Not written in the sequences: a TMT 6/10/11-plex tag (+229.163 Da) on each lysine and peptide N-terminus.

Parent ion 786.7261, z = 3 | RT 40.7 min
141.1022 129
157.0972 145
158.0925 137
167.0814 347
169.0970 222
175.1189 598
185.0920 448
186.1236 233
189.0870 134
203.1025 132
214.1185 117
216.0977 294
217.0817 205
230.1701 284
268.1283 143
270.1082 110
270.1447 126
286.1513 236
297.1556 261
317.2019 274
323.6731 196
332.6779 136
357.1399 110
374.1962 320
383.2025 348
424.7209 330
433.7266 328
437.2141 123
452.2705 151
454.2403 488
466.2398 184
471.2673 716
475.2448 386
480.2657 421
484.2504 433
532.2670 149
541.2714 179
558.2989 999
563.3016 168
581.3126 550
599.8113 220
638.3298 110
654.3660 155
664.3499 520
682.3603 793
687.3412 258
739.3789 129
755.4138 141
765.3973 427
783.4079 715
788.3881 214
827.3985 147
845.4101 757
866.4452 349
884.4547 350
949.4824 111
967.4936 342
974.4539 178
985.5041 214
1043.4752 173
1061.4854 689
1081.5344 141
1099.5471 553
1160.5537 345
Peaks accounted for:
175.1189: y1 +R
471.2673: y4 +PAQ
558.2989: y5 +S
687.3412: y6 +E
788.3881: y7 +T
845.4101: y8 +G
974.4539: y9 +E
1061.4854: y10 +S
1160.5537: y11 +V
317.2019: b1 +S
480.2657: b2 +Y
581.3126: b3 +T
682.3603: b4 +T
783.4079: b5 +T
884.4547: b6 +T
985.5041: b7 +T
1099.5471: b8 +N
158.0925: y1-17
286.1513: y2-17
454.2403: y4-17
541.2714: y5-17
827.3985: y8-18
1043.4752: y10-18
563.3016: b3-18
664.3499: b4-18
765.3973: b5-18
866.4452: b6-18
967.4936: b7-18
1081.5344: b8-18
452.2705: a2
654.3660: a4
755.4138: a5
141.1022: int PA-28
157.0972: int SP-28
167.0814: int SP-18
169.0970: int PA
185.0920: int SP
186.1236: int NV-28
189.0870: int SE-28
203.1025: int TT
214.1185: int NV
216.0977: int TN
217.0817: int SE
297.1556: int PAQ
230.1701: whole tag
Possible peptides:
* SYTTTTTNVVSEGTESPAQR	very strong
Calculated monoisotopic mass: 2357.1550 Da
Mass error: +0.6 ppm
Explained intensity: 79%
Taxon: Pisum sativum

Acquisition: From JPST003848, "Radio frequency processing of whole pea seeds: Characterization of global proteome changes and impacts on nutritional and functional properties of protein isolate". The sample was prepared from Lathyrus oleraceus subsp. oleraceus. Experimental condition: material: seed protein isolate. Proteolysis was carried out with trypsin. The measurements used Q Exactive as the mass spectrometer and HCD for fragmentation.